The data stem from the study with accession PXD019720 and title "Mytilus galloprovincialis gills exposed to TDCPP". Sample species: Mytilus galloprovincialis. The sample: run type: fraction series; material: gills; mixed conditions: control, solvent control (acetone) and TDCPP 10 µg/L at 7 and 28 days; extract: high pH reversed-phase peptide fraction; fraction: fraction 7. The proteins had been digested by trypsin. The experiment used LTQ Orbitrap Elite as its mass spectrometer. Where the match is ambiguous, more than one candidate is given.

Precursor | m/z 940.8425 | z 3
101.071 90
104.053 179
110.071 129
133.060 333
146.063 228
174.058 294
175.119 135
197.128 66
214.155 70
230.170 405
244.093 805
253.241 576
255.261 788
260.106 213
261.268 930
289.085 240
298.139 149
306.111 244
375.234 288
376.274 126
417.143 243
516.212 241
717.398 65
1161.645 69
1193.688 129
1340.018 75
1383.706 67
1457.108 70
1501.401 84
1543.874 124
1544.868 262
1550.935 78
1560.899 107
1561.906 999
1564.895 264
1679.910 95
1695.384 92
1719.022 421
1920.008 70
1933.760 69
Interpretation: (ac)-MDQVMQLVDPAK(tmt)QFAK(tmt)DSIR
Estimated probability: 90%
Other candidates: none in contention
Calculated mass: 2819.5080 Da; Cleavages seen: 9 of 19; From protein: Protein transport protein SEC61 subunit gamma and related proteins (MGAL_10B067002, A0A8B6DXB6); Protein positions: 1-20; Protein's organism: Mytilus galloprovincialis; Order taken from the database: M5-D9, P10-A11, Q13-D17, S18-I19
Peak assignments:
imm. Q 101.071
imm. M 104.053
a1 146.063
b1 174.058
y1 175.119
intact tag 230.170
b2 289.085
y3 375.234
b3 417.143
b4 516.212
y8 1193.688
y9 1550.935
y11 1719.022